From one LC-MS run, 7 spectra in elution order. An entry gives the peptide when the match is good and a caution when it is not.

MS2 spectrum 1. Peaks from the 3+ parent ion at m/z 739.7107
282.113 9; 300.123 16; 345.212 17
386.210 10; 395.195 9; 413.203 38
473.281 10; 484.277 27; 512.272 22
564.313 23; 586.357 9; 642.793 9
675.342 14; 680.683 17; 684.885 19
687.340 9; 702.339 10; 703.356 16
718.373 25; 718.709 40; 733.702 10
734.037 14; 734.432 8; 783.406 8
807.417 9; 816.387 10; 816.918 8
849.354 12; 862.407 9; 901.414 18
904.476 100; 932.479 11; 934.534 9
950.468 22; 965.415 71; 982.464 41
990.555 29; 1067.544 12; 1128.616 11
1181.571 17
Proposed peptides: {"[Formyl]-LKGEM[Oxidation]MDLQHGSLFLQTPK": 0.20, "[Formyl]-LKGEMM[Oxidation]DLQHGSLFLQTPK": 0.15}
These differ only in where the modification sits.
Neutral mass: 2216.110 Da
Explained peaks (top candidate): 345.212 is y3 | 473.281 is y4 | 564.313 is y10++ | 586.357 is y5 | 642.793 is b11++ | 684.885 is y12++ | 718.373 is prec-CH4SO+++ | 718.709 is prec-CH4SO+++ isotope | 733.702 is prec-H2O+++ | 734.037 is prec-NH3+++ | 816.387 is b14++ | 849.354 is b7 | 990.555 is y9

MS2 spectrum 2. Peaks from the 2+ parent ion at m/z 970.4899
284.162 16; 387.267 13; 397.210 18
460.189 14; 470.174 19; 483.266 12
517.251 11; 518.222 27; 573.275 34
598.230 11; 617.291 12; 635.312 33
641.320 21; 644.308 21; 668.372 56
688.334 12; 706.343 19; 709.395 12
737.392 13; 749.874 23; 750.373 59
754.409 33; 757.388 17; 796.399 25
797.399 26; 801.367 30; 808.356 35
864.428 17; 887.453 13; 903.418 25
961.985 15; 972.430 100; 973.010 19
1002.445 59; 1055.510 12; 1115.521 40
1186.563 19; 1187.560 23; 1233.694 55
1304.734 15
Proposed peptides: {"VNIEGGAIALGHPLGASGC[Trioxidation]R": 0.35}
Neutral mass: 1938.965 Da
Explained peaks: 470.174 is y4 | 598.230 is y6 | 641.320 is b7 | 737.392 is b8-NH3 | 754.409 is b8 | 808.356 is y8 | 961.985 is prec-NH3++ | 1002.445 is y10 | 1115.521 is y11 | 1186.563 is y12 | 1187.560 is y12 isotope

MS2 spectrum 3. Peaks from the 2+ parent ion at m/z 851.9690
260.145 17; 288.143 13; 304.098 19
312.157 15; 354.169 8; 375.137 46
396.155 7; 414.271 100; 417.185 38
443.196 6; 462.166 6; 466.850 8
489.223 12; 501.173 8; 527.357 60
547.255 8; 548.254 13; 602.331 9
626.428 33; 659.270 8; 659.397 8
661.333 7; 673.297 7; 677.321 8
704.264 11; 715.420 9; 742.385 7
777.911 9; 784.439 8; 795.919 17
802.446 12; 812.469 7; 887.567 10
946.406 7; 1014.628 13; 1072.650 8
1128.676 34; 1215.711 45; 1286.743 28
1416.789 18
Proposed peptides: {"IC[Propionamide]EASGGGAFLVLPLGK": 0.99}
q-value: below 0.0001; Neutral mass: 1701.923 Da
Explained peaks: 260.145 is a2 | 288.143 is b2 | 304.098 is int(C[Propionamide]E) | 414.271 is y4 | 417.185 is b3 | 462.166 is int(C[Propionamide]EAS) | 527.357 is y5 | 626.428 is y6 | 946.406 is b10-H2O | 1014.628 is y10 | 1128.676 is y12 | 1215.711 is y13 | 1286.743 is y14

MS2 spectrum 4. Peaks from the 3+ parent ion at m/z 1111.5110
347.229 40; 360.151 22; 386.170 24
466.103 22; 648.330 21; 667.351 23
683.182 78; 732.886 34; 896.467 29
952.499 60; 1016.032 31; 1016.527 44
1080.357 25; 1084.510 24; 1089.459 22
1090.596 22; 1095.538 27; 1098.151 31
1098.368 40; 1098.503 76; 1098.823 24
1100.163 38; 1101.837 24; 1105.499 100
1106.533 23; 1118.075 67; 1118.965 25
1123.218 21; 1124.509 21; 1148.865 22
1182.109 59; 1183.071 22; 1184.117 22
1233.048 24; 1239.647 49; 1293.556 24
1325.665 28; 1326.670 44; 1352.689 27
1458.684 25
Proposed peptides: {"EAESC[Trioxidation]DC[Propionamide]LQGFQLTHSLGGGTGSGM[Oxidation]GTLLISK": 0.20, "EAESC[Trioxidation]DC[Propionamide]LQGFQLTHSLGGGTGSGM[Oxidation]GTLLLSK": 0.20}
The I/L forms fit the peaks equally well.
Neutral mass: 3331.511 Da
Explained peaks (top candidate): 347.229 is y3 | 667.351 is y15-H2O++ | 683.182 is b6 | 732.886 is y16++ | 1016.032 is y21++ | 1016.527 is y21++ isotope | 1080.357 is b9-H2O | 1098.368 is b9 | 1105.499 is prec-H2O+++ | 1118.075 is y23++ | 1118.965 is b21-NH3++ | 1182.109 is y24++ | 1325.665 is y26++ | 1458.684 is y28++

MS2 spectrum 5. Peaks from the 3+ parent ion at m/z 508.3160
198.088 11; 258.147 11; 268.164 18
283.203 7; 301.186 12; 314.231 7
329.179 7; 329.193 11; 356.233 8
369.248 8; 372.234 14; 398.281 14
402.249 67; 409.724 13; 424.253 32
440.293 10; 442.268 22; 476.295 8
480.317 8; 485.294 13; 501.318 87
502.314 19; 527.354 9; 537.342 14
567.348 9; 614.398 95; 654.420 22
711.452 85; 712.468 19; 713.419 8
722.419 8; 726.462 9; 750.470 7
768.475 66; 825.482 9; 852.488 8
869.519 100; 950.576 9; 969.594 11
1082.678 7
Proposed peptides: {"ASGLLLVTGPLVLNR": 0.99}
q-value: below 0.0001; Neutral mass: 1521.926 Da
Explained peaks: 198.088 is b3-H2O | 258.147 is int(SGL) | 301.186 is a4 | 329.179 is b4 | 356.233 is y6++ | 402.249 is y3 | 424.253 is b5-H2O | 442.268 is b5 | 501.318 is y4 | 502.314 is prec-H2O+++ | 537.342 is b6-H2O | 614.398 is y5 | 654.420 is b7 | 711.452 is y6 | 726.462 is y14++ | 768.475 is y7 | 852.488 is y8-NH3 | 869.519 is y8 | 950.576 is y9-H2O

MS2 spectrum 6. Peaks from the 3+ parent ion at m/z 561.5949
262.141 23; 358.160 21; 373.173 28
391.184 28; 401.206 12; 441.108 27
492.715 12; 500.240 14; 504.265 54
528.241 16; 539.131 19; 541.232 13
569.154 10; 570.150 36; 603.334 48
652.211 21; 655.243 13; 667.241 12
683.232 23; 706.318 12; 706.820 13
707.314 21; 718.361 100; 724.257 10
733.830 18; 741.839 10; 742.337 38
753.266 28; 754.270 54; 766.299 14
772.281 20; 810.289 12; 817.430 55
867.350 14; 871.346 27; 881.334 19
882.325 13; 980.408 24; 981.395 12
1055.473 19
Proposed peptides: {"SLADELALVDVLEDK and an iron(III) ion in place of three protons (+52.911 Da), position not fixed by the fragments": 0.90}
Neutral mass: 1681.763 Da
Explained peaks: 262.141 is y2 | 358.160 is int(LED) | 373.173 is y3-H2O | 391.184 is y3 | 504.265 is y4 | 603.334 is y5 | 706.318 is y12++ | 706.820 is y12++ isotope | 718.361 is y6 | 741.839 is y13++ | 753.266 is b7 | 817.430 is y7

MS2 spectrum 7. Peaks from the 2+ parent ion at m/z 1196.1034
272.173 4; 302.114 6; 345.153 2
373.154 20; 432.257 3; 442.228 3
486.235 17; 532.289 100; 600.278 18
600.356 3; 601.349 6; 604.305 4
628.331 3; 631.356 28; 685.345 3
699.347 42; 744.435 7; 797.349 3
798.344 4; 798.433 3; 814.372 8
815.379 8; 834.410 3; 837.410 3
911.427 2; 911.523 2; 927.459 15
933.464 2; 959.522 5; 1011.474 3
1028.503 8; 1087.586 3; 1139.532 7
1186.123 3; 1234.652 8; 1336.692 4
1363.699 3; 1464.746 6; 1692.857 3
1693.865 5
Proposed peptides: {"FD[Dehydrated]GALNVDLTEFQTNLVPYPR": 0.85}
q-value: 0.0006; Neutral mass: 2390.192 Da
Explained peaks: 272.173 is y2 | 302.114 is b3 | 345.153 is a4 | 373.154 is b4 | 442.228 is int(LNVD) | 486.235 is b5 | 532.289 is y4 | 600.278 is b6 | 631.356 is y5 | 699.347 is b7 | 744.435 is y6 | 797.349 is b8-NH3 | 814.372 is b8 | 815.379 is b8 isotope | 927.459 is b9 | 959.522 is y8 | 1011.474 is b10-NH3 | 1028.503 is b10 | 1087.586 is y9 | 1139.532 is b11-H2O | 1234.652 is y10 | 1363.699 is y11 | 1464.746 is y12 | 1692.857 is y14 | 1693.865 is y14 isotope

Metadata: organism=Homo sapiens. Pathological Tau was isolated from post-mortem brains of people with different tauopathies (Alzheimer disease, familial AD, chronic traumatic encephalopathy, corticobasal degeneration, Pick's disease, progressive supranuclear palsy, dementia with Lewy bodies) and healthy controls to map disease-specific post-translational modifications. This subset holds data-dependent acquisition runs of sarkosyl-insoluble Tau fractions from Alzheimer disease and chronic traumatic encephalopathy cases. Recorded for this sample: material: cerebral cortex; clinical group: chronic traumatic encephalopathy; extract: sarkosyl-insoluble fraction. For digestion, trypsin was used. The spectra were recorded on timsTOF Pro.